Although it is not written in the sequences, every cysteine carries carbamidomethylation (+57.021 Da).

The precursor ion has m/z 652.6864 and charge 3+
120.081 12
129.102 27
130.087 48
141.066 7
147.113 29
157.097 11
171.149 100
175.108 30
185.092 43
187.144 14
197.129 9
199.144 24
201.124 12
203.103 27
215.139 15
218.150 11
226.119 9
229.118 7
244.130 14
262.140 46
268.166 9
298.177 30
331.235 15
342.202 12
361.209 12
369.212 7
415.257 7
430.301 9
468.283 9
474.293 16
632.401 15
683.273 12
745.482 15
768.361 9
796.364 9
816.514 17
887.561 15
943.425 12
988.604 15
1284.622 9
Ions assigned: 120.081 -> Imm-F; 129.102 -> y1-H2O; 130.087 -> y1-NH3; 147.113 -> y1; 171.149 -> a2; 199.144 -> b2; 201.124 -> int LD-CO; 229.118 -> int LD; 244.130 -> y2-H2O; 262.140 -> y2; 268.166 -> b3-H2O; 342.202 -> int LLD; 361.209 -> y3; 474.293 -> y4
First choice: VVSGGTENHLFLLDLVDK, 90%
Modifications: none | Mass error: +0.5 ppm | Explained intensity: 49% | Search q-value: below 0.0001 | From protein: Serine hydroxymethyltransferase (glyA, B4EZV5) | Residues: 309-326 | Neutral mass: 1955.037 Da
Further peaks fit a co-eluting peptide: TTLTAAITTVLAK/2 at m/z 652.40, with 203.103 -> b2; 218.150 -> y2; 331.235 -> y3; 430.301 -> y4; 632.401 -> y6; 745.482 -> y7; 816.514 -> y8; 887.561 -> y9; 988.604 -> y10

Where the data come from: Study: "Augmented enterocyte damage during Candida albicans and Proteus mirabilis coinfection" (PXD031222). The study's record names Candida albicans and Proteus mirabilis HI4320. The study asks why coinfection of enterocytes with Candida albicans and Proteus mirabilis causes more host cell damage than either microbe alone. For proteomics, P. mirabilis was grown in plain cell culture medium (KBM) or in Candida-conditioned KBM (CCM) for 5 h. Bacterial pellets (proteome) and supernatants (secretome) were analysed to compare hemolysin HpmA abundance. The sample: strain: HI4320; medium: KBM cell culture medium; treatment: none (unconditioned medium); time: 5 h. enzyme=trypsin. Which instrument? Q Exactive HF.